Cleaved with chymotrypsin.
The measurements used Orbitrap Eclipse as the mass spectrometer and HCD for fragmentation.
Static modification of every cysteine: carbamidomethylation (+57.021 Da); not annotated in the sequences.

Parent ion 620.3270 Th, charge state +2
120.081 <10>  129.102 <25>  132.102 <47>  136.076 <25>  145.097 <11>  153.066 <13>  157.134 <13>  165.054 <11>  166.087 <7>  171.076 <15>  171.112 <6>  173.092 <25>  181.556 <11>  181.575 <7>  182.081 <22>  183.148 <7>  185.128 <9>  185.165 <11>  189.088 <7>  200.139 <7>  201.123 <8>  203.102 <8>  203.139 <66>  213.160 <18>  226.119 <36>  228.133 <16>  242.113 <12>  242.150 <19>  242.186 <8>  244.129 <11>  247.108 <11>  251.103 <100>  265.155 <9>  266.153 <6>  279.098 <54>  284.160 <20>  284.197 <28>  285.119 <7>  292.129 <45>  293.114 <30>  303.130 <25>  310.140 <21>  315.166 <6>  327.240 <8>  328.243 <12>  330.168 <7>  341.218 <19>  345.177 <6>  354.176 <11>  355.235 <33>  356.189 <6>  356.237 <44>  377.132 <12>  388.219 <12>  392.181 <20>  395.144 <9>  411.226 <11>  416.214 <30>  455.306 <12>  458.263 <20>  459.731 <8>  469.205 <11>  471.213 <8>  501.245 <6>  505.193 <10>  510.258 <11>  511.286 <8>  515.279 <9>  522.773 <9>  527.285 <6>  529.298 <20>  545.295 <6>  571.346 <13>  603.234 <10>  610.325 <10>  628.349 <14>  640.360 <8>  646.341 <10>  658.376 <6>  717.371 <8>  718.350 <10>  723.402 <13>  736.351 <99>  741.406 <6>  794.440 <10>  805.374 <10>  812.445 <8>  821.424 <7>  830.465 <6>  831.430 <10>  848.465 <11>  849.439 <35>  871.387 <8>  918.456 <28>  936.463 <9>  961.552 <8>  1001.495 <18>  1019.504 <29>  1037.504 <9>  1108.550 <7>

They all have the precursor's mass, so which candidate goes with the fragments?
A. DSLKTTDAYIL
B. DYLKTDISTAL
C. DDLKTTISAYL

Answer B: DYLKTDISTAL. Matched fragment ions of the b and y series: 4 for A, 11 for B and 2 for C.

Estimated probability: 99%
Peak assignments:
y(1): 132.102
Imm-Y: 136.076
y(2)-H2O: 185.128
y(2): 203.139
a(2): 251.103
b(2): 279.098
int(TDI): 330.168
int(KTD): 345.177
b(3): 392.181
b(7)-H2O++: 416.214
int(LKTD): 458.263
b(8)-H2O++: 459.731
b(9)-H2O++: 510.258
b(6): 736.351
y(8)-H2O: 830.465
b(7)-H2O: 831.430
y(8): 848.465
b(7): 849.439
b(8)-H2O: 918.456
b(8): 936.463
y(9): 961.552
b(9)-H2O: 1019.504
b(9): 1037.504
b(10): 1108.550